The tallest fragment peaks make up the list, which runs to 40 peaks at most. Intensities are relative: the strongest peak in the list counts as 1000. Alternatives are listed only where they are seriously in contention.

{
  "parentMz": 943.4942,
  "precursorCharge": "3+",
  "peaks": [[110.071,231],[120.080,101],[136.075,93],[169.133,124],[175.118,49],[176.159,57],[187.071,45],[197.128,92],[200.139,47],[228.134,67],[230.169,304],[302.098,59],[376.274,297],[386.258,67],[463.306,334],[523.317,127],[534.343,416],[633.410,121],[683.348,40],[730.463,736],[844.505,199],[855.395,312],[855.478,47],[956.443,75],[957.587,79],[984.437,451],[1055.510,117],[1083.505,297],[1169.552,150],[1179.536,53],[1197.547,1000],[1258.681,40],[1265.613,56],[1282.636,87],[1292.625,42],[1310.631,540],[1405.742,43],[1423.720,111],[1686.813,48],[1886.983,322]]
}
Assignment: [TMT6plex]-GVHC[Carbamidomethyl]GDEVNLLFDGELNPVASK[TMT6plex] (99%)
Mods: a TMT 6/10/11-plex tag on the N-terminus, carbamidomethylation on C4 and a TMT 6/10/11-plex tag on K22
Formula: C118[13C]8H200N30[15N]2O39S
Monoisotopic mass: 2827.4580 Da
Precursor mass error: +1.0 ppm
Cleavages seen: 17 of 21
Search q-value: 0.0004
From protein: AP-3 complex subunit delta (NEMVEDRAFT_v1g114271, A7SDJ0)
Taxon: Nematostella vectensis
Observed mass: 2827.461 Da
Fragment ions: 110.071 [immonium H]; 120.080 [immonium F]; 169.133 [internal-PV-CO]; 187.071 [internal-GE]; 197.128 [internal-PV]; 200.139 [internal-NL-CO]; 228.134 [internal-NL]; 230.169 [intact tag]; 302.098 [internal-GDE]; 376.274 [y1]; 386.258 [b2]; 463.306 [y2]; 523.317 [b3]; 534.343 [y3]; 633.410 [y4]; 683.348 [b4]; 730.463 [y5]; 844.505 [y6]; 855.395 [b6]; 956.443 [a7]; 957.587 [y7]; 984.437 [b7]; 1055.510 [a8]; 1083.505 [b8]; 1169.552 [a9]; 1179.536 [b9-H2O]; 1197.547 [b9]; 1258.681 [y10]; 1282.636 [a10]; 1292.625 [b10-H2O]; 1310.631 [b10]; 1405.742 [y11]; 1423.720 [b11]

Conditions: Source species: Nematostella vectensis. Sample conditions: material: decellularized mesoglea (extracellular matrix). The sample was digested using trypsin. MS used: Q Exactive.